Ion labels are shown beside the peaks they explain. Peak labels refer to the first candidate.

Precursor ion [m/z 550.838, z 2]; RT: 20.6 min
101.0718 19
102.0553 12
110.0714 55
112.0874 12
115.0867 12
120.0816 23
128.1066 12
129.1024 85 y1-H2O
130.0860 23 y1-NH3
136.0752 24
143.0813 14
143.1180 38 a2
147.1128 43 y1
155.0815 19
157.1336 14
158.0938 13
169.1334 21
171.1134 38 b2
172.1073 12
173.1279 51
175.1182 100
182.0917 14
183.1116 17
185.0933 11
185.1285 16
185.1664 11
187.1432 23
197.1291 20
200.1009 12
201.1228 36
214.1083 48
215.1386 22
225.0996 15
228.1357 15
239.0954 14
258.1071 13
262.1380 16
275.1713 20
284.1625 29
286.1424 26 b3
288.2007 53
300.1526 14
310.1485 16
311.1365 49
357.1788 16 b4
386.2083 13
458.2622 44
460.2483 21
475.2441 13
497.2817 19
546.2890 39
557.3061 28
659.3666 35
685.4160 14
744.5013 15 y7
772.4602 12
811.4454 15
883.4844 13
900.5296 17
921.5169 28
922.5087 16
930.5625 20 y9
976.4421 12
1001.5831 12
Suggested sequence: VADAIVSAVKK
Estimated confidence: highly likely
Molecular formula: C49H89N13O15
Monoisotopic mass: 1099.6601 Da
Intensity explained: 19%
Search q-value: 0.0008
Precursor neutral mass: 1099.661 Da
Order not fixed by the main ion series: V1-A2, I5-K10

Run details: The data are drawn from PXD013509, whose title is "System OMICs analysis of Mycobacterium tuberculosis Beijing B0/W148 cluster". The sample originates from Mycobacterium tuberculosis. Sample details: material: cells; medium: Middlebrook 7H9 with OADC; extract: whole-cell lysate, in-gel trypsin digest. The proteins underwent trypsin digestion. For these measurements the instrument was Q Exactive.